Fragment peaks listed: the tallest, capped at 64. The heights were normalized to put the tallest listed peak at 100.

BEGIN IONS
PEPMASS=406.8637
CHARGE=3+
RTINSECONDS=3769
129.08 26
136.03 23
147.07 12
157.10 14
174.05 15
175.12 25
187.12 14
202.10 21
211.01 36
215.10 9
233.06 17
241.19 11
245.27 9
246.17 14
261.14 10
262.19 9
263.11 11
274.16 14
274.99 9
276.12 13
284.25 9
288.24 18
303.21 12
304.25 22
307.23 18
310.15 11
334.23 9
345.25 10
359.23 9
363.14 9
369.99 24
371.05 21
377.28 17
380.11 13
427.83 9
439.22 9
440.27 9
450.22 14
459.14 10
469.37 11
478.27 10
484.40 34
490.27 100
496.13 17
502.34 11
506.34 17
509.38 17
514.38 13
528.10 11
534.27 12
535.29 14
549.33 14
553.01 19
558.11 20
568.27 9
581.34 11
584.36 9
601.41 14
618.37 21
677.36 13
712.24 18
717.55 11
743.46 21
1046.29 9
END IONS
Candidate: NSYHVQWER (prob. 99%)
Mods: none; Chemical formula: C54H75N17O16; Order not shown by the fragments: none
What each peak is:
136.03 Y immonium
157.10 y_1-18
175.12 y_1
202.10 b_2
304.25 y_2
310.15 y_4^2
359.23 y_5^2
427.83 y_6^2
490.27 y_3
509.38 y_7^2
553.01 y_8^2
618.37 y_4

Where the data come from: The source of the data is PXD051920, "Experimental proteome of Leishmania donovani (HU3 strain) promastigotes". Biological source: Leishmania donovani. The sample was digested using trypsin. Data acquired on LTQ Orbitrap Velos. Low-resolution MS/MS; allow 0.5 m/z on fragment masses.